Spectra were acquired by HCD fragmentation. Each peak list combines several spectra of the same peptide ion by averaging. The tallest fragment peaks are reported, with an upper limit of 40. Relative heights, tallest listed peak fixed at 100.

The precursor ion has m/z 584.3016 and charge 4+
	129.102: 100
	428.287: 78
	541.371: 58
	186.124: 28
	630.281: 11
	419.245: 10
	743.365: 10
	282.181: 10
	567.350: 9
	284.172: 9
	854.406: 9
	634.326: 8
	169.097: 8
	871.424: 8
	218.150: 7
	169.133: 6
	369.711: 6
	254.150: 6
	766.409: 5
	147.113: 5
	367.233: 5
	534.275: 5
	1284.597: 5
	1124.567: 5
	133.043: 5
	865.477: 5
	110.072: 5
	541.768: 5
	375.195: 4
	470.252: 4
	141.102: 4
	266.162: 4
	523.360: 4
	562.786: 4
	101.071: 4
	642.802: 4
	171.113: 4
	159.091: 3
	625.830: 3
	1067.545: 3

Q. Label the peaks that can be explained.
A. 129.102 is y1-H2O | 186.124 is b2 | 630.281 is y4 | 743.365 is y5 | 284.172 is y2 | 634.326 is b12^2 | 169.097 is b2-NH3 | 871.424 is y6 | 254.150 is internal GPV | 147.113 is y1 | 534.275 is y8^2 | 1284.597 is y10 | 1124.567 is y9 | 133.043 is immonium C(cam) | 110.072 is immonium H | 470.252 is y3 | 266.162 is y2-H2O | 562.786 is y9^2 | 101.071 is immonium Q | 642.802 is y10^2 | 159.091 is immonium W | 1067.545 is y8

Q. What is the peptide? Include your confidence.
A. GKPTDKPNLVC[Carbamidomethyl]GPVQIC[Carbamidomethyl]WHK
Conf.: very strong, 99%